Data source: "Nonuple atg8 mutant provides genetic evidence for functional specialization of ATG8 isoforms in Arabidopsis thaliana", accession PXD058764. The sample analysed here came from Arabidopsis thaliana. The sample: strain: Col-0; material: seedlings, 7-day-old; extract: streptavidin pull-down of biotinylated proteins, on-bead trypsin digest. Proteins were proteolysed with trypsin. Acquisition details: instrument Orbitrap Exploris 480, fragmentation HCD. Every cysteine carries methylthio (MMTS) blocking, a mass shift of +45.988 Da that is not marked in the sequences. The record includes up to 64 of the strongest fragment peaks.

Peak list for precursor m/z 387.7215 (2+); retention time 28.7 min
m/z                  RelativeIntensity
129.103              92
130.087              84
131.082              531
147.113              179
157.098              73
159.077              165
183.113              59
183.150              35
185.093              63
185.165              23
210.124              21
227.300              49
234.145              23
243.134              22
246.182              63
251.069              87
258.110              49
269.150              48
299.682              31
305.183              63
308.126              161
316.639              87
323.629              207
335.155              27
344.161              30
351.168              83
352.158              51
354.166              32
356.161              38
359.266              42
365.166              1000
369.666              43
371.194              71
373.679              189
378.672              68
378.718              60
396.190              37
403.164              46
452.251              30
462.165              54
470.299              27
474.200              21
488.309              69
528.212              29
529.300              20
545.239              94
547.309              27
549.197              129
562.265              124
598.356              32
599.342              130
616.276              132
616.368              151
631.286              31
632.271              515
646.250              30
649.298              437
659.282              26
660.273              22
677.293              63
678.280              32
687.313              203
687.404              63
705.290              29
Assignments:
* 131.082 = a2
* 147.113 = y1
* 159.077 = b2
* 616.368 = y5
* 599.342 = y5-NH3
* 129.103 = y1-H2O
* 130.087 = y1-NH3
* 371.194 = internal-QEL
* 488.309 = y4
* 687.404 = y6
* 246.182 = y2
* 378.718 = precursor-H2O++
* 359.266 = y3
* 598.356 = y5-H2O
* 299.682 = y5-H2O++
* 470.299 = y4-H2O
Candidate peptides: {"SAQELVK": 0.99}
Monoisotopic mass: 773.4283 Da
Mass error: +0.2 ppm
Share of listed intensity explained: 27%
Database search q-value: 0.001
Order taken from the database: none